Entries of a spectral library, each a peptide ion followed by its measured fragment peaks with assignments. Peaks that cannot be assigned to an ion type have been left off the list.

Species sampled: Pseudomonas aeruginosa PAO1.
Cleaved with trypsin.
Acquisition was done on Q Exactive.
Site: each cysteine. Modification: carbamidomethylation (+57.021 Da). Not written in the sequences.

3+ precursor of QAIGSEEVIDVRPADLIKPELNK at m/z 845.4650
169.096 8 internal PA
172.108 45 a(2)+
182.092 49 b(2)-H2O+
183.076 11 b(2)-NH3+
199.071 8 internal SE-H2O
199.108 8 internal PE-CO
200.102 51 b(2)+
217.082 5 internal SE
227.102 23 internal PE
256.092 8 internal GSE-H2O
261.155 23 y(2)+
274.104 4 internal GSE
295.175 9 b(3)-H2O+
296.159 35 b(3)-NH3+
313.187 40 b(3)+
340.186 13 internal PEL
346.124 9 internal SEE
352.197 8 b(4)-H2O+
353.182 22 b(4)-NH3+
374.238 22 y(3)+
403.146 12 internal GSEE
440.217 10 b(5)-NH3+
454.227 5 internal PELN
468.283 8 internal IKPE
582.323 9 y(5)-H2O+
583.311 9 y(5)-NH3+
600.333 100 y(5)+
697.307 5 b(7)-H2O+
698.302 7 b(7)-NH3+
728.426 20 y(6)+
737.943 8 y(13)-H2O++
738.434 11 y(13)-NH3++
746.942 87 y(13)++
782.380 4 b(15)-NH3++
804.457 16 y(14)++
804.962 20 y(14)++ isotope
839.464 26 precursor-H2O+++
839.795 62 precursor-NH3+++
852.490 4 y(15)-NH3++
860.992 21 y(15)++
910.538 22 y(16)++
975.055 23 y(17)++
1024.494 32 b(10)-H2O+
1030.568 9 y(18)-H2O++
1039.577 21 y(18)++
1083.091 16 y(19)++
1083.595 29 y(19)++ isotope
1102.598 8 y(20)-H2O++
1103.084 10 y(20)-NH3++
1111.603 59 y(20)++
1112.103 91 y(20)++ isotope
1159.641 10 y(21)-NH3++
1168.150 33 y(21)++
1203.671 4 y(22)++
1204.165 10 y(22)++ isotope
1237.707 12 y(11)+
1492.881 12 y(13)+
Chance of being right: 99%